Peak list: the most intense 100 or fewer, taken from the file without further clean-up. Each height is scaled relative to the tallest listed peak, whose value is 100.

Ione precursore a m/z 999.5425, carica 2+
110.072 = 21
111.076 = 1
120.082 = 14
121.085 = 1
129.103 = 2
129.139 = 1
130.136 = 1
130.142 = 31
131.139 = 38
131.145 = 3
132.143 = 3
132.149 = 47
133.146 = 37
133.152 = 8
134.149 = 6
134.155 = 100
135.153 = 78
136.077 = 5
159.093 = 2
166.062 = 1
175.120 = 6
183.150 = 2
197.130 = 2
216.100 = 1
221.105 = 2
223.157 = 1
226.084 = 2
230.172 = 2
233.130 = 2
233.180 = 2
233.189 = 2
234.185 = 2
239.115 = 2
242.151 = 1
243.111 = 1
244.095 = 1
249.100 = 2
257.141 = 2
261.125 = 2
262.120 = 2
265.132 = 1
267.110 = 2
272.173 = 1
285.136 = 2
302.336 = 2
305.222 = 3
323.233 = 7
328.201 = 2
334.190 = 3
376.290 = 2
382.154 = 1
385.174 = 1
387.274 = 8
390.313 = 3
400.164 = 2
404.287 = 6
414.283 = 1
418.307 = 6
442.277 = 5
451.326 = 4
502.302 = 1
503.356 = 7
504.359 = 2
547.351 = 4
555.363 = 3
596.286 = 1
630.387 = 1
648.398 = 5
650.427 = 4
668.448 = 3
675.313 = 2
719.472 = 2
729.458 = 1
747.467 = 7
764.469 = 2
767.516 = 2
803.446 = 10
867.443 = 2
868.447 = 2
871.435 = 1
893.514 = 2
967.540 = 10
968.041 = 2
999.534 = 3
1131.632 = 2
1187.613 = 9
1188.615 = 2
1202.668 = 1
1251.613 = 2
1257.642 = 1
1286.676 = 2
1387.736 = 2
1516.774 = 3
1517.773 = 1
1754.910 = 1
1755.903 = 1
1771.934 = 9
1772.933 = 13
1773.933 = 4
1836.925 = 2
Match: (+304.21)-IETVPTADAFM(+15.99)DLVR
How sure: 99%
Could also be: -
Matched intensity: 72% | Bonds covered: 8 of 14 | Species: Mus musculus | Neutral mass: 1997.070 Da | Order taken from the database: I1-E2, P5-D8, F10-M11, L13-V14
Assigned peaks: y1 (175.12) | y3 (387.27) | y4 (502.30) | y7 (867.44) | y11 (1251.61) | b2 (547.35) | b3 (648.40) | b4 (747.47) | b8 (1131.63) | b9 (1202.67) | y7-CH4SO (803.45) | y11-CH4SO (1187.61) | y12-CH4SO (1286.68) | y13-CH4SO (1387.74) | y14-CH4SO (1516.77) | b3-H2O (630.39) | b4-H2O (729.46) | a4 (719.47) | p-CH4SO 2+ (967.54) | p 2+ (999.53) | imm F (120.08) | tag reporter (129.14) | tag reporter (130.14) | tag reporter (130.14) | tag reporter (131.14) | tag reporter (131.15) | tag reporter (132.14) | tag reporter (132.15) | tag reporter (133.15) | tag reporter (133.15) | tag reporter (134.15) | tag reporter (134.16) | tag reporter (135.15) | imm F 13C (121.09) | y7 13C (868.45) | p-CH4SO 2+ 13C (968.04) | y11-CH4SO 13C (1188.62) | y14-CH4SO 13C (1517.77)

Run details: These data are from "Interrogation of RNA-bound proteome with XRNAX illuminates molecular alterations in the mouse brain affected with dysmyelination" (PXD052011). This sample is of Mus musculus origin. Sample conditions: material: whole brain. Proteins were subjected to digestion with trypsin. Acquisition details: instrument Q Exactive HF-X, fragmentation HCD.